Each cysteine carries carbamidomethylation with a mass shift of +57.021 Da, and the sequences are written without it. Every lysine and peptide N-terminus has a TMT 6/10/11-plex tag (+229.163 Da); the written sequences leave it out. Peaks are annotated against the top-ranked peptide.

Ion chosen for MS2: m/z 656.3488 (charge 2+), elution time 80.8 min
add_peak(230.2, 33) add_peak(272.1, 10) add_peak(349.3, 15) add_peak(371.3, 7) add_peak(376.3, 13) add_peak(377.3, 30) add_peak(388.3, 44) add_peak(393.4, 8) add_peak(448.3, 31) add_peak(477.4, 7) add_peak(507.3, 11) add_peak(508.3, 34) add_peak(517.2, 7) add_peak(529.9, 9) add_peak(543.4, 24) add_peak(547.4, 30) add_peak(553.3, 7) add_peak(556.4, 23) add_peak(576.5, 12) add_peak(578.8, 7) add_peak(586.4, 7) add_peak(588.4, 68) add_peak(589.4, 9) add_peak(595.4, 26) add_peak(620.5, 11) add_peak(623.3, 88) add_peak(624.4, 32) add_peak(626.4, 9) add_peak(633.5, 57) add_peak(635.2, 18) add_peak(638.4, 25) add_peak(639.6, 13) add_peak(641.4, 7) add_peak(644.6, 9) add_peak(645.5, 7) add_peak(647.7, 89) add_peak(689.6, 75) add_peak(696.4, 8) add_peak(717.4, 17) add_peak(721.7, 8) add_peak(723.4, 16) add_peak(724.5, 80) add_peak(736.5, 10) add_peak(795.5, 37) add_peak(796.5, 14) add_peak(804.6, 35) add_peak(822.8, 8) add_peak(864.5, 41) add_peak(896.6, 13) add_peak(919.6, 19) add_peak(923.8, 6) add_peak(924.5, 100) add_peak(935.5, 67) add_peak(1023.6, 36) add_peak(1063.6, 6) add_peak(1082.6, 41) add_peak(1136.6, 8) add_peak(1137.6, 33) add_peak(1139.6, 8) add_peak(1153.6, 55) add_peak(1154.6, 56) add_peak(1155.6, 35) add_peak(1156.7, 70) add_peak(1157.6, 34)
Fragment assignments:
272.1,y2-NH3
349.3,a1
371.3,y3-NH3
377.3,b1
388.3,y3
448.3,b2
588.4,y5
589.4,y5 13C
595.4,b3
647.7,p-H2O++
696.4,a4
717.4,y6
724.5,b4
795.5,b5
796.5,b5 13C
864.5,y7
896.6,a6
924.5,b6
935.5,y8
1023.6,b7
1137.6,b8
Rank 1: FAFQ(deam)AEVNR [confident, 99%]
PTMs: deamidation on Q4
Theoretical neutral mass: 1310.6822 Da
Precursor mass error: +0.7 ppm
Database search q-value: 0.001
Protein match: Endoplasmin (HSP90B1, P14625)
Measured neutral mass: 1310.683 Da
Stretches of unproven order: none

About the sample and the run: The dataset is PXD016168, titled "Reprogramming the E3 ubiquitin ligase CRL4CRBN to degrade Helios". Sample species: Homo sapiens. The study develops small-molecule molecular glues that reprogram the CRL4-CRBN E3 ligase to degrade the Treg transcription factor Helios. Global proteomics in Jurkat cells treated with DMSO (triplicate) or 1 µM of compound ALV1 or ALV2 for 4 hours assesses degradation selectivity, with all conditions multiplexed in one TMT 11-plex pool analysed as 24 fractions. Experimental condition: run type: fraction series; strain: Jurkat; material: cells; health: T-cell acute lymphoblastic leukemia cell line; time: 4 hours; tmt channels: vehicle (DMSO) x3, ALV1 1 µM, ALV2 1 µM; fraction: 11. Digestion: trypsin. MS instrument: Orbitrap Fusion Lumos | fragmentation: CID. Fragment m/z values are accurate only to about 0.5.